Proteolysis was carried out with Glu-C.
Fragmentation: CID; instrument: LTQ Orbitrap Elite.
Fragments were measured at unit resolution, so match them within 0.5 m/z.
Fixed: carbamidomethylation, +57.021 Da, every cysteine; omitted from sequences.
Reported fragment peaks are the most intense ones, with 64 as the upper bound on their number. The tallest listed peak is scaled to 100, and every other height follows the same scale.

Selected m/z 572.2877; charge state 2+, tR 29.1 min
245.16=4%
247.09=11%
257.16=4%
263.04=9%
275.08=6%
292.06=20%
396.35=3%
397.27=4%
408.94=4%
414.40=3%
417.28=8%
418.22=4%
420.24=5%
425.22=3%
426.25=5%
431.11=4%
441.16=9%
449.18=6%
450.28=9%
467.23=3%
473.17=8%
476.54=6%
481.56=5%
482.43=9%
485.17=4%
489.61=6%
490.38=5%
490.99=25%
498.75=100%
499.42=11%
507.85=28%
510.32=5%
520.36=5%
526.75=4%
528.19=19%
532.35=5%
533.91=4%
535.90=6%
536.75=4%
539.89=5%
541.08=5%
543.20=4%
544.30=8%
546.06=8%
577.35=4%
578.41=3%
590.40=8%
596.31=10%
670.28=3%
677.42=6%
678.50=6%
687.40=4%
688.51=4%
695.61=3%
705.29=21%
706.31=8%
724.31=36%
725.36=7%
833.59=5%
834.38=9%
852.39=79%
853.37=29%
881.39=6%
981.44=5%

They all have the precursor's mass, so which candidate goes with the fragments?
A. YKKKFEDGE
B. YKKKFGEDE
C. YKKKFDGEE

Option B. The counts of b and y ions that match are 11 for A, 14 for B and 11 for C.

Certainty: 99%
Assigned peaks: 263.04 y2, 449.18 y4, 596.31 y5, 724.31 y6, 852.39 y7, 490.99 y8++, 292.06 b2, 420.24 b3, 881.39 b7, 441.16 b7++, 498.75 b8++, 245.16 y2-H2O, 431.11 y4-H2O, 834.38 y7-H2O, 275.08 b2-NH3, 677.42 b5-H2O, 520.36 a4, 725.36 y6 M+1, 853.37 y7 M+1